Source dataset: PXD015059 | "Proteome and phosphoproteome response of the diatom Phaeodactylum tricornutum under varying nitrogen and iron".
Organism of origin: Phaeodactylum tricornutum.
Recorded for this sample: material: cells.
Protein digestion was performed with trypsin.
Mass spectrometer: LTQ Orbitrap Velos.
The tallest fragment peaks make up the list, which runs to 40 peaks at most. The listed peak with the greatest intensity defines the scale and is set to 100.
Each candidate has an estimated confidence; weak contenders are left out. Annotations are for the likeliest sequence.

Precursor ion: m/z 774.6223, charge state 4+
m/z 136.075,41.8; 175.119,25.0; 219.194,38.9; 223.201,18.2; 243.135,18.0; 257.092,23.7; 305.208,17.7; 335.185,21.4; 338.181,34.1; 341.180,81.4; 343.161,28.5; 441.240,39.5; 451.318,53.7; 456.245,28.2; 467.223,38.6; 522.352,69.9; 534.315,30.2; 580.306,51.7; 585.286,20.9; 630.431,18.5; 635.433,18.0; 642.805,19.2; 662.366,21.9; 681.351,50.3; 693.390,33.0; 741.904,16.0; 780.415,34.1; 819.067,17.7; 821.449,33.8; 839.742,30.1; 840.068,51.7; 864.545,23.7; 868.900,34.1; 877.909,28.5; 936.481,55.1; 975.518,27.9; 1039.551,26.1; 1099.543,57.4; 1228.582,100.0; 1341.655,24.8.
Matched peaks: 175.12 is y1, 338.18 is y2, 467.22 is y3, 580.31 is y4, 693.39 is y5, 821.45 is y6, 936.48 is y7, 1099.54 is y8, 1228.58 is y9, 1341.66 is y10, 534.32 is b2, 681.35 is b3, 780.42 is b4, 243.14 is internal IE, 343.16 is internal SGPT, 136.08 is immonium Y
Putative IDs:
- (+304.21)-TQM(+15.99)VTSDNSGPTNTIEYDQLLEYR	99%
Mods: an iTRAQ 8-plex tag on the N-terminus and oxidation on M3; Share of listed intensity explained: 47%; Cleavages seen: 13 of 23; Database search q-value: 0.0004; Protein's organism: Phaeodactylum tricornutum; Order not shown by the fragments: T1-Q2, T5-T14